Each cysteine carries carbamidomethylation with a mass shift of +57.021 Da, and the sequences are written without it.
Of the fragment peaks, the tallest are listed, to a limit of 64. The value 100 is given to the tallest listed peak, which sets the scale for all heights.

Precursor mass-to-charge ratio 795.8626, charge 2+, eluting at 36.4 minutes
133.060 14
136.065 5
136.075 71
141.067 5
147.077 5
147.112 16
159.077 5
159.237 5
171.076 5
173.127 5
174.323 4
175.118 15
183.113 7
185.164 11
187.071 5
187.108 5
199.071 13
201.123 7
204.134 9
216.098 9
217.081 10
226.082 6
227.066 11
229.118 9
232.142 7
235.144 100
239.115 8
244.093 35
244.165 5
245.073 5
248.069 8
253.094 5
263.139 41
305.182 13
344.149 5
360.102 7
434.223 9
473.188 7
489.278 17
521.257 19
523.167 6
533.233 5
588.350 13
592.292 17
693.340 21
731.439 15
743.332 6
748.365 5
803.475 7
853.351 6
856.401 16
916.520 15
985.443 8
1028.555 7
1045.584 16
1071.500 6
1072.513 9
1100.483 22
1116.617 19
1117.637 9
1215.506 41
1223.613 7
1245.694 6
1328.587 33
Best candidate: YVIDDEYTASEGTK
Posterior probability: 0.99
PTMs: none
Formula: C69H103N15O28
Calculated mass: 1589.7097 Da
Precursor mass error: +0.6 ppm
Order not shown by the fragments: Y1-V2, G12-T13
Ion assignments: Y immonium at 136.075, int. AS-H2O at 141.067, y1 at 147.112, int. AS at 159.077, int. EG at 187.071, int. SE-H2O at 199.071, int. ID-CO at 201.123, int. SE at 217.081, int. ID at 229.118, a2 at 235.144, b2 at 263.139, y3 at 305.182, int. DDE at 360.102, y4 at 434.223, int. IDDE at 473.188, y5 at 521.257, int. DDEY at 523.167, y6 at 592.292, y7 at 693.340, y8 at 856.401, y9 at 985.443, y10 at 1100.483, y11 at 1215.506, y12 at 1328.587

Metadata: Coral skeleton with tissue was lysed in 5% SDS by brushing and tip sonication, then reduced (DTT), alkylated (CAA) and trypsin-digested on micro S-traps; label-free bottom-up LC-MS/MS on an Orbitrap Fusion Lumos. Digestion: trypsin. The experiment used Orbitrap Fusion Lumos as its mass spectrometer.